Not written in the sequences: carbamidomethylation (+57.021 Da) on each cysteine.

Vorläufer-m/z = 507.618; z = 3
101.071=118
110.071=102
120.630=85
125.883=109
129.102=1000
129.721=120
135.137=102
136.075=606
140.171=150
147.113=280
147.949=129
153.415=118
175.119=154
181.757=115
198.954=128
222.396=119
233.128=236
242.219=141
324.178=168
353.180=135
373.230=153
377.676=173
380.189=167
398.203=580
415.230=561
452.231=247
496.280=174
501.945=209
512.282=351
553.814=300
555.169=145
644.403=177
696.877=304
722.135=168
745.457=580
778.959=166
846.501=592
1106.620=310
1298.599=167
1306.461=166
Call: KSAQPYTTQQIKK
ID confidence: 99%
Modified residues: none; Molecular formula: C67H113N19O21; Bonds covered: 7 of 12; Measured neutral mass: 1519.832 Da; Residues the ladder does not order: S2-Q4, Q9-K12
Interpreted peaks:
101.071=118 [immonium Q]
110.071=102 [?]
120.630=85 [?]
125.883=109 [?]
129.102=1000 [y1-H2O]
129.721=120 [?]
135.137=102 [?]
136.075=606 [immonium Y]
140.171=150 [?]
147.113=280 [y1]
147.949=129 [?]
153.415=118 [?]
175.119=154 [?]
181.757=115 [?]
198.954=128 [?]
222.396=119 [?]
233.128=236 [?]
242.219=141 [?]
324.178=168 [?]
353.180=135 [?]
373.230=153 [y6(2+)]
377.676=173 [?]
380.189=167 [b7-NH3(2+)]
398.203=580 [b4-NH3]
415.230=561 [b4]
452.231=247 [?]
496.280=174 [y8-H2O(2+)]
501.945=209 [precursor-NH3(3+)]
512.282=351 [b5]
553.814=300 [y9(2+)]
555.169=145 [?]
644.403=177 [y5]
696.877=304 [y12(2+)]
722.135=168 [?]
745.457=580 [y6]
778.959=166 [?]
846.501=592 [y7]
1106.620=310 [y9]
1298.599=167 [?]
1306.461=166 [?]

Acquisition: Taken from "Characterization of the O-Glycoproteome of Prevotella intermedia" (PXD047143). The material is from Prevotella intermedia ATCC 25611 = DSM 20706. Conditions of this sample: strain: ATCC 25611. The enzyme used for digestion was trypsin. The mass spectrometer was Orbitrap Fusion Lumos.